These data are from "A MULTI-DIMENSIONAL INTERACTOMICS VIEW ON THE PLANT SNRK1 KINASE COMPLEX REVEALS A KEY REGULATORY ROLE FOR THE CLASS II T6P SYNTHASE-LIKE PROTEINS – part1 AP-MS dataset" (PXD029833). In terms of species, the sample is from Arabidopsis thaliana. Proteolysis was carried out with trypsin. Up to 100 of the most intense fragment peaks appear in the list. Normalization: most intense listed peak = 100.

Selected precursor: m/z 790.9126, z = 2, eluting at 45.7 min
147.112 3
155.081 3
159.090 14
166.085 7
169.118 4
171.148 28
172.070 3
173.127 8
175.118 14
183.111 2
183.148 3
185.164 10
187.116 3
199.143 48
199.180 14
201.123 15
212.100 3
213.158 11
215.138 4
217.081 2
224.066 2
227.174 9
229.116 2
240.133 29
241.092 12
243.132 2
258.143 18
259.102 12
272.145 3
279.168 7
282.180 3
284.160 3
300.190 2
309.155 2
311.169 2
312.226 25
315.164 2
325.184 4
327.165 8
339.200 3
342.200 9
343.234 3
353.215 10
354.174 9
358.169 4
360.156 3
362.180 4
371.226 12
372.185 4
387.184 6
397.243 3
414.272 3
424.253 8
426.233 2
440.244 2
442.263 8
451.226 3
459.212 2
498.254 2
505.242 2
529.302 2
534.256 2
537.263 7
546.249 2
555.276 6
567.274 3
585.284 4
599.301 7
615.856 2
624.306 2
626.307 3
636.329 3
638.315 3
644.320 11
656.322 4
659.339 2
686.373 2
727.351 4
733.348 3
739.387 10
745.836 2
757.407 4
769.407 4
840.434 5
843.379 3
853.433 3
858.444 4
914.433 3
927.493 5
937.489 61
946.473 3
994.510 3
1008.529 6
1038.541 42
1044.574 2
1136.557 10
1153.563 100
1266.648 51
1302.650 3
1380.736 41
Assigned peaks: 166.085 is y1, 279.168 is y2, 537.263 is y5, 636.329 is y6, 937.489 is y9, 258.143 is b3, 371.226 is b4, 442.263 is b5, 644.320 is b7, 757.407 is b8, 858.444 is b9, 1302.650 is b14, 240.133 is b3-H2O, 353.215 is b4-H2O, 424.253 is b5-H2O, 626.307 is b7-H2O, 739.387 is b8-H2O, 840.434 is b9-H2O, 343.234 is a4, 241.092 is int GNS-H2O, 259.102 is int GNS, 282.180 is int SVL-H2O, 300.190 is int SVL, 315.164 is int NSL, 358.169 is int SVGN, 372.185 is int GNSL, 387.184 is int LASD
Call: ASVLASDITSVGNSLF (almost certain)
Bond coverage: 10 of 15 | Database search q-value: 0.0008 | Measured neutral mass: 1579.811 Da | Cleavage: one end was not made by the enzyme